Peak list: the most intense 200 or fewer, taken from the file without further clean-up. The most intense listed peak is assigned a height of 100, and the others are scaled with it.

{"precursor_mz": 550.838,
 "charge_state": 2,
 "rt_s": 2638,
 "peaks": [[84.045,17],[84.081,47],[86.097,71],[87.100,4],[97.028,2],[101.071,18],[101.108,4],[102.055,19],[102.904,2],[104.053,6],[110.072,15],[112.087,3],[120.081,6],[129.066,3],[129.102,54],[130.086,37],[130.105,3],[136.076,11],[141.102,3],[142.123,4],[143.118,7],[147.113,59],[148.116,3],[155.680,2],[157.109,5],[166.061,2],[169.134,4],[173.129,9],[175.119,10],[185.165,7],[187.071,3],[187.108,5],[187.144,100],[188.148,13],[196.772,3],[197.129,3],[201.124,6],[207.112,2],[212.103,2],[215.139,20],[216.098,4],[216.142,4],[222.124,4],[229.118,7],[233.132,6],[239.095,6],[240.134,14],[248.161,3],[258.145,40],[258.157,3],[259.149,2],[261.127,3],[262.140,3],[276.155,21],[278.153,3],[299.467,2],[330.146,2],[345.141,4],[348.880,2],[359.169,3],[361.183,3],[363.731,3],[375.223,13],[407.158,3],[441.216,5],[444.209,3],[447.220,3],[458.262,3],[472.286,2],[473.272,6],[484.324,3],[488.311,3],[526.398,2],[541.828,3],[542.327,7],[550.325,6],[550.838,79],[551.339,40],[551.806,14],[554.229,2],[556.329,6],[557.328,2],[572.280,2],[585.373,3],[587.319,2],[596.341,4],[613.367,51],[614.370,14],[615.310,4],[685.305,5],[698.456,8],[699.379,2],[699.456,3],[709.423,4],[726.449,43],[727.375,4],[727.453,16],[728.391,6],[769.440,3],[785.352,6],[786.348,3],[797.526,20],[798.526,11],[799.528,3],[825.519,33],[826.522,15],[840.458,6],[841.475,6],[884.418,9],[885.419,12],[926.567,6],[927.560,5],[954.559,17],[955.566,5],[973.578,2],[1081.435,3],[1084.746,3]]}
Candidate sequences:
1. RLLTEIVEK	95%
PTMs: none; Cleavages seen: 5 of 8; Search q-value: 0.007; Order not fixed by the main ion series: R1-T4
Ion assignments:
187.144 → internal LT-CO
550.838 → parent^2
86.097 → imm L/I
147.113 → y1
129.102 → y1-H2O
613.367 → b5
84.081 → imm K-NH3
726.449 → b6
551.339 → parent^2 iso1
258.145 → y2-H2O
130.086 → y1-NH3
825.519 → b7
276.155 → y2
215.139 → internal LT
797.526 → a7
102.055 → imm E
84.045 → imm E-H2O
954.559 → b8
727.453 → b6 iso1
826.522 → b7 iso1
614.370 → b5 iso1
188.148 → internal LT-CO iso1
375.223 → y3
798.526 → a7 iso1
698.456 → a6
229.118 → internal VE
542.327 → parent-NH3^2
926.567 → a8
201.124 → internal VE-CO
955.566 → b8 iso1
87.100 → imm L/I iso1
216.142 → internal LT iso1
709.423 → b6-NH3
101.108 → imm K
596.341 → b5-NH3
148.116 → y1 iso1
541.828 → parent-H2O^2
363.731 → b6^2
488.311 → y4
197.129 → internal LT-H2O
112.087 → imm R-NH3
699.456 → a6 iso1
585.373 → a5
799.528 → a7 iso2
130.105 → y1-H2O iso1
484.324 → b4
259.149 → y2-H2O iso1

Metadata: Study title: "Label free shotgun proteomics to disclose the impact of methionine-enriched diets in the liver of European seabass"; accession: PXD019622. Source organism: Dicentrarchus labrax. Enzymatic digestion was performed using trypsin. Which instrument? Q Exactive.